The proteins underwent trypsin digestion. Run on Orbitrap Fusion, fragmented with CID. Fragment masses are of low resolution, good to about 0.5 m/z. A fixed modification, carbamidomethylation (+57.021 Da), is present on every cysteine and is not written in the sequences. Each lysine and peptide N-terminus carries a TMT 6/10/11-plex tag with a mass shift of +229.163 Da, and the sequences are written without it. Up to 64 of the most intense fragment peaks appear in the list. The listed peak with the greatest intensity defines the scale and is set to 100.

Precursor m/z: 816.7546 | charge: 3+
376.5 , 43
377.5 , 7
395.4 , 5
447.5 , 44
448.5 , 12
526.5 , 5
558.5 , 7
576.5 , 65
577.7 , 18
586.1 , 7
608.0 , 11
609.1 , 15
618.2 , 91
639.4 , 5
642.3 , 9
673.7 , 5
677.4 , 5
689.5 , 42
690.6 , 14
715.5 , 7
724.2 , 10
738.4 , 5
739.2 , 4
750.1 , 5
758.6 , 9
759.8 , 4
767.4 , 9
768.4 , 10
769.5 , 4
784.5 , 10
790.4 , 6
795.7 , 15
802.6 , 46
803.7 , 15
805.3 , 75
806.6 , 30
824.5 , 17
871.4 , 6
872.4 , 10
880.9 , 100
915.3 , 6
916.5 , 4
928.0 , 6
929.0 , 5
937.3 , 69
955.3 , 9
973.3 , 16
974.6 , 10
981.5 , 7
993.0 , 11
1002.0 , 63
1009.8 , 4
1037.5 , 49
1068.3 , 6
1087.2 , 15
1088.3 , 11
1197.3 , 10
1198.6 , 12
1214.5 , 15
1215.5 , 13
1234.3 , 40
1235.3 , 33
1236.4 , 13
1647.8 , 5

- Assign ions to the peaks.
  [(880.9, "b14²⁺"), (618.2, "b9²⁺"), (805.3, "b5"), (937.3, "b15²⁺"), (576.5, "y3"), (1002.0, "b16²⁺"), (1037.5, "b17²⁺"), (802.6, "y5"), (447.5, "y2"), (376.5, "y1"), (689.5, "y4"), (1234.3, "b9"), (1235.3, "b9 13C"), (973.3, "b7"), (803.7, "y5 13C"), (690.6, "y4 13C"), (448.5, "y2 13C"), (608.0, "y9²⁺"), (784.5, "y5-H2O"), (724.2, "b11²⁺"), (955.3, "b7-H2O"), (767.4, "b12²⁺"), (758.6, "b12-H2O²⁺"), (377.5, "y1 13C"), (871.4, "b14-H2O²⁺"), (928.0, "b15-H2O²⁺"), (738.4, "y11²⁺"), (677.4, "b4")]

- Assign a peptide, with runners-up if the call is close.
  1. GQM(ox)DQPANM(ox)PDSILLEAK 99%